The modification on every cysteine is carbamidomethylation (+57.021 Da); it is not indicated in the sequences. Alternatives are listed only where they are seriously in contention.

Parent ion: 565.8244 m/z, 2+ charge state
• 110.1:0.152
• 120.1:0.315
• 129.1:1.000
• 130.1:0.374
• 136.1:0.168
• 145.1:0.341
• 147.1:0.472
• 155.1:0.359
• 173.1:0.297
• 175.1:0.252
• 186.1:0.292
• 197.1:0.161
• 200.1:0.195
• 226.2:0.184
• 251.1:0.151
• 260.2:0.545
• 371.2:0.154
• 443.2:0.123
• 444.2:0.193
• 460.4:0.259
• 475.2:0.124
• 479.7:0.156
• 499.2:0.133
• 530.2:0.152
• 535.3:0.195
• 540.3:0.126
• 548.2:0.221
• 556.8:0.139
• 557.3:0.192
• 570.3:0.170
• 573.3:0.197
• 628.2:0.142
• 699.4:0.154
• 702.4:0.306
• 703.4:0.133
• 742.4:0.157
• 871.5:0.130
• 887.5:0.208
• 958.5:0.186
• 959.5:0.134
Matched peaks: 147.1 -> y1 +K; 260.2 -> y2 +I; 460.4 -> y4 +AE; 573.3 -> y5 +L; 702.4 -> y6 +E; 887.5 -> y8 +GK; 444.2 -> y8²⁺; 958.5 -> y9 +A; 479.7 -> y9²⁺; 173.1 -> b2 +AT; 742.4 -> b8; 871.5 -> b9 +E; 129.1 -> y1-H2O; 371.2 -> y3-H2O; 443.2 -> y4-NH3; 155.1 -> b2-H2O; 226.2 -> b3-H2O; 540.3 -> b6-H2O; 145.1 -> a2; 530.2 -> y10²⁺ or a6; 556.8 -> precursor-H2O²⁺; 703.4 -> y6+i; 959.5 -> y9+i
Sequences that fit:
* ATAGKELAEIK [secure]
Modified residues: none; Monoisotopic mass: 1129.6343 Da; Precursor error: -0.0 ppm; Matched intensity: 64%; Backbone bonds with an ion: 8 of 10; Organism: Chlamydomonas reinhardtii; Observed mass: 1129.634 Da; Residues whose order the peaks leave open: A1-T2, G4-K5

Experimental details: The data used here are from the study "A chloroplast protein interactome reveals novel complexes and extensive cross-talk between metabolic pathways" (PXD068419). The sample originates from Chlamydomonas reinhardtii. The sample: material: cells; genotype: expressing Venus-3xFLAG-tagged chloroplast protein; treatment: anti-FLAG affinity purification; medium: TP medium, air bubbling, 150 umol photons m-2 s-1 light; extract: FLAG pull-down eluate, in-gel tryptic digest. Digestion enzyme: trypsin. Source instrument: Orbitrap Fusion Lumos. Expect fragment mass errors of up to 0.5 m/z.